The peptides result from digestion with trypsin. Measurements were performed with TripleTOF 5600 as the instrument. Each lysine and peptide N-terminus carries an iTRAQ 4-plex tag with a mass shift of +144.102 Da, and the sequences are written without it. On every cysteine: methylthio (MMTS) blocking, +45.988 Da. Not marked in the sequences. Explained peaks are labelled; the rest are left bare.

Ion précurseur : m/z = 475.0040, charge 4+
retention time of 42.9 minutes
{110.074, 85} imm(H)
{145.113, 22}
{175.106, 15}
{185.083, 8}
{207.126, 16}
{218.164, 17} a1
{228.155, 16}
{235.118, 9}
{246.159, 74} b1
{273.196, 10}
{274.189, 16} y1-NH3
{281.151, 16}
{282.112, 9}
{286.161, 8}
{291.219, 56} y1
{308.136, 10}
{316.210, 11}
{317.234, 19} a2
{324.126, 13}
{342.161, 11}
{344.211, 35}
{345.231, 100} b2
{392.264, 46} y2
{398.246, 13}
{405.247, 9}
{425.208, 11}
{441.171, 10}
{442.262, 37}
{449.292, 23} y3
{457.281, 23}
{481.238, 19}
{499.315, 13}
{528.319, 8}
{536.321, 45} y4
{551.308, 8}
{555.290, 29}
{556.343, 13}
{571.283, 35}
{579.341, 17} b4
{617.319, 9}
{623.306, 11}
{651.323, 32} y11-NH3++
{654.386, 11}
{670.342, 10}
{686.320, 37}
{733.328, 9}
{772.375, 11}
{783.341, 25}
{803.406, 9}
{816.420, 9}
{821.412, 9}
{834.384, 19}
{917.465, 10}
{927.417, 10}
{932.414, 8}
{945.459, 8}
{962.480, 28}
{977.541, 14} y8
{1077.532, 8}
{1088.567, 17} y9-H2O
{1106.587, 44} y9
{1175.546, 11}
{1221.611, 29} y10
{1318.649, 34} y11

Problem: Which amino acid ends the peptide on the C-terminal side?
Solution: Lysine, written K.

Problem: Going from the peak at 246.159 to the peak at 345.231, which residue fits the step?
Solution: The gap amounts to 99.072; the matching residue is valine (V) at residue mass 99.068.

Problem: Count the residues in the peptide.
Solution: Residues: 15.

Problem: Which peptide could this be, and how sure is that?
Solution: TVPHPDERGLDSGTK
Posterior probability: 0.99

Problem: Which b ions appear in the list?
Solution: b1, b2 and b4.

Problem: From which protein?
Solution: Probable inorganic carbon transporter subunit DabA (dabA, B5ERS0), residues 454 to 468.

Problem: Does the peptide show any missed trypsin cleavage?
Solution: The peptide has 1, after R8.

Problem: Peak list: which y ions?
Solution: y1, y2, y3, y4, y8, y9, y10 and y11.